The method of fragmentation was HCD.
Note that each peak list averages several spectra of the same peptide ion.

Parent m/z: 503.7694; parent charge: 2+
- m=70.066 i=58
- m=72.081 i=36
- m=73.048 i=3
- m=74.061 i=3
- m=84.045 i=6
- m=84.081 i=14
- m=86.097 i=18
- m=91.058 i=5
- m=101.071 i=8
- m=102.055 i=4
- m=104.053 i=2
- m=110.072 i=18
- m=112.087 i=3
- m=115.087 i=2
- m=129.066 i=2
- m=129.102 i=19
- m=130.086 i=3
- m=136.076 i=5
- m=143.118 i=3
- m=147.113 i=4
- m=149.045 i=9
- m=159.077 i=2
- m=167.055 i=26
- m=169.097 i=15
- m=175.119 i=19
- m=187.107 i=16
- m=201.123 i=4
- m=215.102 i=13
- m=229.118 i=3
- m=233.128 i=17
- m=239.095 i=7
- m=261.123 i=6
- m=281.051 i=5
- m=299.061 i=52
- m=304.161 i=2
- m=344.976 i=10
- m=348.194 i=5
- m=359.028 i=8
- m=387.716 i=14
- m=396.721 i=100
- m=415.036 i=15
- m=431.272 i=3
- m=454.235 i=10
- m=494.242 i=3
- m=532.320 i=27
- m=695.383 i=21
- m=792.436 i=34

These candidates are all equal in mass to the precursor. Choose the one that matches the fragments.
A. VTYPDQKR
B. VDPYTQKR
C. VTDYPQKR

B, namely VDPYTQKR. The counts of b and y ions that match are 4 for A, 9 for B and 4 for C.

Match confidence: secure, 99%
Peaks accounted for: imm. P = 70.066; imm. V = 72.081; imm. T = 74.061; imm. Q-NH3 = 84.045; imm. K-NH3 = 84.081; imm. Q = 101.071; imm. R-NH3 = 112.087; imm. Y = 136.076; y1 = 175.119; a2 = 187.107; b2 = 215.102; internal-PY-CO = 233.128; internal-PY = 261.123; y5++ = 348.194; y6-H2O++ = 387.716; y6++ = 396.721; y3 = 431.272; y7++ = 454.235; y4 = 532.320; y5 = 695.383; y6 = 792.436